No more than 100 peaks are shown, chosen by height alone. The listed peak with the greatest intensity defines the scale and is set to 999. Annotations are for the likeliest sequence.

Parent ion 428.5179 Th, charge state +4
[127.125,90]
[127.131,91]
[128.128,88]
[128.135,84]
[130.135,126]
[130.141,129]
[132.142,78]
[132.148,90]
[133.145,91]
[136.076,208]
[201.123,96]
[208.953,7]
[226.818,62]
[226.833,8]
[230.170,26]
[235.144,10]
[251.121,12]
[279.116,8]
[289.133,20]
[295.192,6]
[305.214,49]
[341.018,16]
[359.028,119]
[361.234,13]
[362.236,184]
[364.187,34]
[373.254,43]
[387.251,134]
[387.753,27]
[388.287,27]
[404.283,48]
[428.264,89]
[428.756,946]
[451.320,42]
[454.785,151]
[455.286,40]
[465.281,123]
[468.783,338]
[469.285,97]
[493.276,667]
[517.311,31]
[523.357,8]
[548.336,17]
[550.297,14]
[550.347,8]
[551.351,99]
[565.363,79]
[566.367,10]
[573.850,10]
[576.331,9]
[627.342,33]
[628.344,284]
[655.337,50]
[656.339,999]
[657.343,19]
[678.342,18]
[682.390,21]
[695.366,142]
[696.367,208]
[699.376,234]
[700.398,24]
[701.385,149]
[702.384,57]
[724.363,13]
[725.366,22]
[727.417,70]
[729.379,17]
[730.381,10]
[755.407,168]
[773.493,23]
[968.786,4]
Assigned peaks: y1 at 451.320, y2 at 565.363, b2^2+ at 295.192, b4 at 773.493, b4^2+ at 387.251, b5^2+ at 468.783, b6^2+ at 517.311, b7^2+ at 573.850, y2-NH3 at 548.336, immonium Y at 136.076, cleaved tag at 305.214, reporter ion at 127.125, reporter ion at 127.131, reporter ion at 128.128, reporter ion at 128.135, reporter ion at 130.135, reporter ion at 130.141, reporter ion at 132.142, reporter ion at 132.148, reporter ion at 133.145, b4^2+ 13C at 387.753, b5^2+ 13C at 469.285, y2 13C at 566.367
Top candidate: (tmtpro)-RQLAYPINK(tmtpro) [0.99]
PTMs: a TMTpro tag on the N-terminus and a TMTpro tag on K9
Monoisotopic mass: 1710.0438 Da
Precursor mass error: -0.7 ppm
Matched intensity: 26%
Cleavages seen: 6 of 8
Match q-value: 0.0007
Measured neutral mass: 1710.042 Da
Residues the ladder does not order: R1-Q2, L3-A4

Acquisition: Proteins were proteolysed with trypsin. Analysis was carried out on Orbitrap Fusion Lumos.